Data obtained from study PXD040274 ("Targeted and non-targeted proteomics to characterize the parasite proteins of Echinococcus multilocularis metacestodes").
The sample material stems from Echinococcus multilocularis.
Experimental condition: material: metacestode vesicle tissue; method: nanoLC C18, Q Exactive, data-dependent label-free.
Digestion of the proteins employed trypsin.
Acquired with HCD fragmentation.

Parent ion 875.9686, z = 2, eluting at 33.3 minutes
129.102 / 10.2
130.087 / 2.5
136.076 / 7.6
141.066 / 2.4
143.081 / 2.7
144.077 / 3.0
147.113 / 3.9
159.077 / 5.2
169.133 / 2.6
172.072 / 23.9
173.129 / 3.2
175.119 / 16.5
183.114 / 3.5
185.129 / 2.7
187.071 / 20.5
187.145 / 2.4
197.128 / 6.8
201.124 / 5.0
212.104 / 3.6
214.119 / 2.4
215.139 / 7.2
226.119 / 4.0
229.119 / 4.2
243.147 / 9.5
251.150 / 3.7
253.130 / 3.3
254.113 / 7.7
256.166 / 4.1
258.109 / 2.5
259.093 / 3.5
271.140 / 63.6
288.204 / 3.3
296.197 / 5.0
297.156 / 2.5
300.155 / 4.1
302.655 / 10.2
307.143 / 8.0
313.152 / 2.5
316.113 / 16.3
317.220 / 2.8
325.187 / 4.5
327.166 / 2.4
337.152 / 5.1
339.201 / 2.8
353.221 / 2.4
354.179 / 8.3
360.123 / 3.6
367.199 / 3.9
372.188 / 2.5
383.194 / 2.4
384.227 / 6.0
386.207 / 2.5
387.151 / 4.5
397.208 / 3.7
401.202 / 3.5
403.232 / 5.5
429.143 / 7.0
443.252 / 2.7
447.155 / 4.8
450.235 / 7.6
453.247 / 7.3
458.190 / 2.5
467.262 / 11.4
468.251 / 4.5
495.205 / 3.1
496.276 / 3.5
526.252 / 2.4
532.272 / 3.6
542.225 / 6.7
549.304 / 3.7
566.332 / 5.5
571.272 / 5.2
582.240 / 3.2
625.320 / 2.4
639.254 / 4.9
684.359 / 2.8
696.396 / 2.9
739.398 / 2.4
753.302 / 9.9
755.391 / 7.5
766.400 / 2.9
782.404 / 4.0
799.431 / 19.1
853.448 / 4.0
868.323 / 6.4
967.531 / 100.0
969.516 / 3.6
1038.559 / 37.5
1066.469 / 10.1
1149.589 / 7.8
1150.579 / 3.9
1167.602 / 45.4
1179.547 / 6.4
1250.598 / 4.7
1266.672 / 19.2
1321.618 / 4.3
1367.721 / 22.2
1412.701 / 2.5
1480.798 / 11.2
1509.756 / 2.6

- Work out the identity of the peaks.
  144.077 a2; 172.072 b2; 173.129 internal TV-CO; 175.119 y1; 183.114 internal TV-H2O; 187.145 internal LT-CO; 197.128 internal LT-H2O; 201.124 internal TV; 215.139 internal LT; 226.119 internal APG; 229.119 internal VE; 243.147 a3; 253.130 b3-H2O; 254.113 b3-NH3; 271.140 b3; 300.155 internal VEA; 339.201 internal APGI; 367.199 b4-NH3; 384.227 b4; 386.207 y3-NH3; 397.208 internal VEAP; 401.202 internal TVEA; 403.232 y3; 443.252 internal LTVE; 467.262 b5-H2O; 468.251 b5-NH3; 496.276 internal PGIEV; 532.272 y4; 566.332 b6-H2O; 625.320 y12-NH3++; 684.359 y13++; 766.400 b8-H2O; 782.404 y7-NH3; 799.431 y7; 853.448 y8-NH3; 967.531 y9; 1038.559 y10; 1149.589 y11-H2O; 1150.579 y11-NH3; 1167.602 y11; 1266.672 y12; 1367.721 y13; 1480.798 y14

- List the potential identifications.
  NGVLTVEAPAPGIEVER
Assignment confidence: 99%

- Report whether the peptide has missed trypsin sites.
  None were missed.

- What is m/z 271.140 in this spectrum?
  m/z 271.140 is due to b3, that is, the first 3 residues (NGV), charge 1+.

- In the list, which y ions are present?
  y1, y3, y4, y7, y9, y10, y11, y12, y13 and y14.